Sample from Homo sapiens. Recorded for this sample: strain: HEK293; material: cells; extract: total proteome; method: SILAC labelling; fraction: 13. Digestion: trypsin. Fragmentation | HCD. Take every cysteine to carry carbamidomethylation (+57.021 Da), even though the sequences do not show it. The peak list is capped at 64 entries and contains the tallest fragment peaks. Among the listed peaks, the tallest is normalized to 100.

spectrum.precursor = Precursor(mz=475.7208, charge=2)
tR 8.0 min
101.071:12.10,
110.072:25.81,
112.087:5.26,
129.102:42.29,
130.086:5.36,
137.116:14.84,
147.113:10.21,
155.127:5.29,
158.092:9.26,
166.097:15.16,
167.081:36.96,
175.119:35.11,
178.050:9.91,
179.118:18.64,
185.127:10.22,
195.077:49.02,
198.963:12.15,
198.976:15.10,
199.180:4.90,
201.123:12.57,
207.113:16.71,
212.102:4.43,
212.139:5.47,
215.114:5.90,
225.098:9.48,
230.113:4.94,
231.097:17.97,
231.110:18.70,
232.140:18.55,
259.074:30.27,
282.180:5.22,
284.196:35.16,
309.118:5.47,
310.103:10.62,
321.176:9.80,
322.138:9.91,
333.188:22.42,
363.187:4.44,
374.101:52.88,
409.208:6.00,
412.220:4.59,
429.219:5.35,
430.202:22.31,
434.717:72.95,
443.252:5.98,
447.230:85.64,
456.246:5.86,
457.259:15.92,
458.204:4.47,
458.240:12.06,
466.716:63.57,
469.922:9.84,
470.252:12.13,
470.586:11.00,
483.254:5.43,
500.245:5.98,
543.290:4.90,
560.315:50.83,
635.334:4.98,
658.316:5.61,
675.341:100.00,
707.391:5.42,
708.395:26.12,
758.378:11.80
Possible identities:
* QM[Oxidation]DLNTGR	very strong, 99%
Theoretical neutral mass: 949.4287 Da
Error: -1.8 ppm
Explained intensity: 46%
Protein match: Ribosome biogenesis protein BMS1 homolog (BMS1, Q14692)
Protein positions: 419-426
Protein's organism: Homo sapiens
Neutral mass: 949.427 Da
Annotated peaks: {"175.119": "y1+ +R", "232.140": "y2+ +G", "333.188": "y3+ +T", "447.230": "y4+ +N", "560.315": "y5+ +L", "675.341": "y6+ +D", "158.092": "y1-NH3+", "215.114": "y2-NH3+", "429.219": "y4-H2O+", "430.202": "y4-NH3+", "543.290": "y5-NH3+", "658.316": "y6-NH3+", "758.378": "y7-CH4SO+", "212.102": "b2-CH4SO+", "259.074": "b2-NH3+", "374.101": "b3-NH3+", "101.071": "a1+", "466.716": "p-H2O++", "112.087": "Imm-R-NH3"}